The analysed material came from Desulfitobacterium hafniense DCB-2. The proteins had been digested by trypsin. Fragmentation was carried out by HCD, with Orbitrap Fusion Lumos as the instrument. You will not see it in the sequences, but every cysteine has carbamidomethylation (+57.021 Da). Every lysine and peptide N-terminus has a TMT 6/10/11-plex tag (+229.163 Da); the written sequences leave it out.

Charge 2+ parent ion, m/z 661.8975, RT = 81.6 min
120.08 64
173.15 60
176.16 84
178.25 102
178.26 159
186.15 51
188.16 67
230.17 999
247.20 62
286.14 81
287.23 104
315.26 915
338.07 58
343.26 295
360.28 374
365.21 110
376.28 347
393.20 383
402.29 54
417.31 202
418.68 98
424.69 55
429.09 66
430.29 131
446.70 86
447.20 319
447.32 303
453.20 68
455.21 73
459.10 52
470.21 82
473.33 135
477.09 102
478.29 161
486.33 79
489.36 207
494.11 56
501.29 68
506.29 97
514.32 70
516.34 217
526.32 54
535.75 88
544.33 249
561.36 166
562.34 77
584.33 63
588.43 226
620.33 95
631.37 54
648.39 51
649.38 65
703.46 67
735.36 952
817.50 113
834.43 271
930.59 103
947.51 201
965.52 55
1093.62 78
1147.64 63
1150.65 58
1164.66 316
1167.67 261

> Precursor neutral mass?
1321.780 Da; that is (m/z − 1.00728) times 2.

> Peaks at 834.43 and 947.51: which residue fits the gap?
That is a gap of 113.08, so it matches leucine or isoleucine (L/I) (residue mass 113.08).

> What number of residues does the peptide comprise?
It has 7 residues.

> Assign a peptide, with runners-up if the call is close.
M(+31.99)INDVLK - very likely, 90%

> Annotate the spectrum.
- whole tag, 230.17
- a1, 365.21
- y1, 376.28
- b1, 393.20
- a2, 478.29
- y2, 489.36
- b2, 506.29
- y3, 588.43
- b3, 620.33
- y4, 703.46
- b4, 735.36
- y5, 817.50
- b5, 834.43
- y6, 930.59
- b6, 947.51

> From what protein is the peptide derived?
Ribosome-recycling factor (frr, B8FRG2), residues 1 to 7.

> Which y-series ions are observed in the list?
y1, y2, y3, y4, y5 and y6.

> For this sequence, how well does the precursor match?
With a calculated m/z of 661.8913, the error comes to +9.3 ppm.